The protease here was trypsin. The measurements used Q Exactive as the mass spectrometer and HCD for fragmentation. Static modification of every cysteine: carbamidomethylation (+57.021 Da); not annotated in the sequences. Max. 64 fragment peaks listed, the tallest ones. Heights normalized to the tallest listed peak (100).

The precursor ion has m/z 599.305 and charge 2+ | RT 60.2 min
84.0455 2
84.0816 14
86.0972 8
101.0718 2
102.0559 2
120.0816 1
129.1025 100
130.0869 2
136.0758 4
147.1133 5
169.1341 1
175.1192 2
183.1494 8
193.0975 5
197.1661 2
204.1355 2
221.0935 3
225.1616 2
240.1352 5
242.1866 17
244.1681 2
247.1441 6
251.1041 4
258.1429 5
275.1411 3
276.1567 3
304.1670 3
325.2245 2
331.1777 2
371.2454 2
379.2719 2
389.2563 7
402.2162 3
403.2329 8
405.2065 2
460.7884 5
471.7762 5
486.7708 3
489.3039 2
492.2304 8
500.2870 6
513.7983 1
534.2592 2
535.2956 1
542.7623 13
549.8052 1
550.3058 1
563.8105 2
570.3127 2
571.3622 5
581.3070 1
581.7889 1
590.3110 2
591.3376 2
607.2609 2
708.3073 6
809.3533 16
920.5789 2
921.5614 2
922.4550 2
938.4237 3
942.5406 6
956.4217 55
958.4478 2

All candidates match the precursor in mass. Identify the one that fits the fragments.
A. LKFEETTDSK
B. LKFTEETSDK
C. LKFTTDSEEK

C, sequence LKFTTDSEEK.

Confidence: confident
Marked peaks: 129.1025 (y1-H2O), 956.4217 (y8), 242.1866 (b2), 809.3533 (y7), 84.0816 (imm. K-NH3), 542.7623 (y9++), 86.0972 (imm. L/I), 492.2304 (y4), 389.2563 (b3), 708.3073 (y6), 147.1133 (y1), 258.1429 (y2-H2O), 938.4237 (y8-H2O), 276.1567 (y2), 607.2609 (y5), 225.1616 (b2-NH3), 102.0559 (imm. E), 84.0455 (imm. E-H2O), 130.0869 (y1-NH3), 922.4550 (b8), 371.2454 (b3-H2O), 120.0816 (imm. F)